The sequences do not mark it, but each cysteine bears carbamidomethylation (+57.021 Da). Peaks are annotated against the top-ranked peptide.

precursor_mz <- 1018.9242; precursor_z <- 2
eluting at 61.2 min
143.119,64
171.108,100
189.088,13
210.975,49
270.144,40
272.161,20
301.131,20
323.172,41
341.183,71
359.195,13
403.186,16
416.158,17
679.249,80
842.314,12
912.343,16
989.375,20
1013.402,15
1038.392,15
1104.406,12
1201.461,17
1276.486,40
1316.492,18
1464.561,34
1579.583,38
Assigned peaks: 679.249 = y5; 842.314 = y6 +Y; 989.375 = y7 +F; 1104.406 = y8 +D; 1276.486 = y10 +TA; 1464.561 = y12 +GM; 1579.583 = y13 +D; 272.161 = b3 +AVT; 359.195 = b4 +S; 341.183 = b4-H2O; 143.119 = a2; 189.088 = internal TS; 301.131 = internal YH; 416.158 = internal HYD
Candidates:
#1 AVTSVDGMTADFYHYDMN, probability 0.99
Monoisotopic mass: 2035.8292 Da; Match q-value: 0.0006; Protein match: GMP synthase [glutamine-hydrolyzing] (guaA, Q577H0); Taxon: Brucella abortus; Cleavage: one end was not made by the enzyme; Order not fixed by the main ion series: A1-T3, G7-M8, T9-A10, H14-N18

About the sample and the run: Sample origin: Brucella abortus. Brucella abortus was exposed for 3 h to seven single stresses (serum, nutrient starvation, acid/heat/salt/osmotic, peroxide/nitric oxide, oxygen deficiency, iron limitation, polymyxin B) and a combined multi-stress, then compared with a control grown in tryptic soy broth. Label-free proteomics quantified the proteome changes, with two biological and two technical replicates per condition. Cells were washed, sonicated in lysis buffer, then proteins were reduced, alkylated and trypsin-digested in solution. Nano-LC C18, 195 min gradient, Q Exactive HF, data-dependent top-15 HCD, label-free quantification with Proteome Discoverer/SEQUEST. Recorded for this sample: strain: 104-M; material: cells. Protease: trypsin.